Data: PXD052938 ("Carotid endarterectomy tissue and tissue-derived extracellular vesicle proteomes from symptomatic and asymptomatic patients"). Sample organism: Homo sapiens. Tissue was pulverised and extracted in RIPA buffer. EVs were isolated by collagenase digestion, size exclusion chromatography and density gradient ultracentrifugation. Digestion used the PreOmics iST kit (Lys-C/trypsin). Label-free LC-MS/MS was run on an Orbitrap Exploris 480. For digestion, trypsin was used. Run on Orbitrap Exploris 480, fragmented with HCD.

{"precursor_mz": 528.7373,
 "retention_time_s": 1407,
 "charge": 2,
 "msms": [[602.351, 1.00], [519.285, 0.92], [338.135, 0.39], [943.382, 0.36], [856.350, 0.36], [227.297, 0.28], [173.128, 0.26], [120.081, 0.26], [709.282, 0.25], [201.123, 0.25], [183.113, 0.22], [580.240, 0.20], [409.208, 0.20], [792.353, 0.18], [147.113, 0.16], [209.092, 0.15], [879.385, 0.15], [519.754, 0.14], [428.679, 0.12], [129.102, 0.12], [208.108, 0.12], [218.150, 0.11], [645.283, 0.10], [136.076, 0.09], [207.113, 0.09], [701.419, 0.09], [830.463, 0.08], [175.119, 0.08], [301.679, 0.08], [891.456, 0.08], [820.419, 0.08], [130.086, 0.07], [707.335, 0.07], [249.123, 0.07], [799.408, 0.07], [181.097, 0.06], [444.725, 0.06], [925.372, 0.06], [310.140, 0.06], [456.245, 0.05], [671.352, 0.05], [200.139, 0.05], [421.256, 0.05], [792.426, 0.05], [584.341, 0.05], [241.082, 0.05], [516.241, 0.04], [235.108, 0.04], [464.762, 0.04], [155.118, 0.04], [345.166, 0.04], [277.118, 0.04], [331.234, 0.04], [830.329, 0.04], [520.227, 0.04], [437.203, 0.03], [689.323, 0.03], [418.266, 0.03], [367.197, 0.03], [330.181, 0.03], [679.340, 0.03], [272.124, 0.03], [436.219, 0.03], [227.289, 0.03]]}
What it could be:
1. LSFEEM[+15.9949]ER	0.99
Elemental formula: C44H69N11O17S
Mass error: +0.6 ppm
Share of listed intensity explained: 35%
Backbone bonds with an ion: 5 of 7
Source protein: Nexilin (NEXN, Q0ZGT2)
Protein's organism: Homo sapiens
Measured neutral mass: 1055.460 Da
Stretches of unproven order: E5-E7
Peak identities:
y1+	175.12
y4+	580.24
y5+	709.28
y6+	856.35
y6++	428.68
y7+	943.38
b2+	201.12
y4-CH4SO+	516.24
y5-CH4SO+	645.28
y6-CH4SO+	792.35
y7-CH4SO+	879.39
y7-H2O+	925.37
b2-H2O+	183.11
b3-H2O+	330.18
a2+	173.13
precursor-NH3++	520.23
imm(F)	120.08
Looks chimeric with: QPEVPSSLAK [z=2] - y1+ 147.11, y2+ 218.15, y3+ 331.23, y4+ 418.27, y6+ 602.35, y7+ 701.42, y8+ 830.46